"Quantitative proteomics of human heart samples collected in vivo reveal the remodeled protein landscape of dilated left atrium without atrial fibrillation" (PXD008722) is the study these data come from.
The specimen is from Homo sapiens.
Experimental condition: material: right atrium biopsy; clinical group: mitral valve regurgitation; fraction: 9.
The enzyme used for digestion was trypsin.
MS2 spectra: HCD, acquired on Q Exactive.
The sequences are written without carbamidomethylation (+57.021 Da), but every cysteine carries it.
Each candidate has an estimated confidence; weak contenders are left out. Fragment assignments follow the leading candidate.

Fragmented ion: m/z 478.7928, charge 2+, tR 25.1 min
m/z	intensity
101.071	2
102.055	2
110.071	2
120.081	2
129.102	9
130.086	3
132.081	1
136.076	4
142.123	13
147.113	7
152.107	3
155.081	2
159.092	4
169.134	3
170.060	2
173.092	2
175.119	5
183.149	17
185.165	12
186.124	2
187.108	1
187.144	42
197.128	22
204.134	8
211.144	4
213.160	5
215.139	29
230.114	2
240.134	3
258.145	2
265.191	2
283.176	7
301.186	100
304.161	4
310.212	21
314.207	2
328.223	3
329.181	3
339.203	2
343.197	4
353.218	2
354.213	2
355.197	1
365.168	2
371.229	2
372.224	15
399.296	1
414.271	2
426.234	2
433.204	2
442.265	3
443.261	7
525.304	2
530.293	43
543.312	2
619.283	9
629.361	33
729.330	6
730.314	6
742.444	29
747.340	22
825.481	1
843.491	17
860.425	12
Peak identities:
147.11	y1
204.13	y2
301.19	y3
372.22	y4
443.26	y5
530.29	y6
629.36	y7
742.44	y8
843.49	y9
215.14	b2
328.22	b3
129.10	y1-H2O
130.09	y1-NH3
186.12	y2-H2O
187.11	y2-NH3
283.18	y3-H2O
354.21	y4-H2O
355.20	y4-NH3
426.23	y5-NH3
825.48	y9-H2O
197.13	b2-H2O
310.21	b3-H2O
187.14	a2
155.08	internal-PG
185.17	internal-LV-CO
213.16	internal-LV
230.11	internal-SAA
240.13	internal-AAP
258.15	internal-VSA
314.21	internal-TLV
329.18	internal-VSAA
371.23	internal-LVSA
Best hit: ITLVSAAPGK, probability 99%
Chemical formula: C43H77N11O13 | Theoretical neutral mass: 955.5702 Da | Error: +0.9 ppm | Bonds covered: 9 of 9 | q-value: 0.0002 | Observed mass: 955.571 Da | Residues the ladder does not order: none